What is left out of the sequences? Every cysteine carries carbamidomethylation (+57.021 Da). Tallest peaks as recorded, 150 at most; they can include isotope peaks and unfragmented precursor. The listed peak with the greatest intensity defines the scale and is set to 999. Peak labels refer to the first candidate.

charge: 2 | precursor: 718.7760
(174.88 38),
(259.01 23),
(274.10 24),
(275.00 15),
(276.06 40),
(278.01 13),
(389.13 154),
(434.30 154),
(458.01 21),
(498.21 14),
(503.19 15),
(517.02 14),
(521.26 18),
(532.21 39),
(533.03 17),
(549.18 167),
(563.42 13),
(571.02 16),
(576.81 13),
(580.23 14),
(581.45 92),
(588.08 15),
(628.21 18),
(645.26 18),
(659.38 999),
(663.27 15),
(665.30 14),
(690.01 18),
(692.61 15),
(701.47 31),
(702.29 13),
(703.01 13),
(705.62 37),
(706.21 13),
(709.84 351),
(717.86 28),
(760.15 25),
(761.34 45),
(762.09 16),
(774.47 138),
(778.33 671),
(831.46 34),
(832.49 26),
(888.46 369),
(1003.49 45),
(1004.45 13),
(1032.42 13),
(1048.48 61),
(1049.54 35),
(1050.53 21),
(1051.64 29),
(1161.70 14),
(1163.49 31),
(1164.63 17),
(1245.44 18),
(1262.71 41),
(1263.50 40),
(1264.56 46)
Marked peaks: 276.06 -> b2 | 389.13 -> b3 | 434.30 -> y3 | 532.21 -> b4-NH3 | 533.03 -> b4-NH3 isotope | 549.18 -> b4 | 581.45 -> y10^2 | 659.38 -> y5 | 663.27 -> b6 | 709.84 -> parent-H2O^2 | 774.47 -> y6 | 778.33 -> b7 | 831.46 -> y7 | 888.46 -> y8 | 1003.49 -> b9 | 1004.45 -> b9 isotope | 1048.48 -> y9 | 1049.54 -> y9 isotope | 1163.49 -> b10 | 1164.63 -> b10 isotope | 1262.71 -> b11
Suggested sequence: CDLCGGDPQCVR (prob. 0.99)
Modifications: only the fixed ones
Formula: C54H89N19O21S3
Mass error: -18.6 ppm
Bonds covered: 9 of 11
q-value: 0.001
Measured neutral mass: 1435.537 Da
Stretches of unproven order: C1-D2, P8-Q9

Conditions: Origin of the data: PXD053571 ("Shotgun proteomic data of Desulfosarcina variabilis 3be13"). The biological material was derived from Desulfosarcina variabilis str. Montpellier. Cell pellets lysed in urea/thiourea, reduced, alkylated, trypsin digested in solution; nanoLC 240-min gradient, captive spray, amaZon speed ETD ion trap, positive mode, top 20 MS/MS. The sample: strain: 3be13; material: cell pellet. The sample was digested using trypsin. The instrument was Bruker Daltonics amaZon series. Low-resolution MS/MS; allow 0.5 m/z on fragment masses.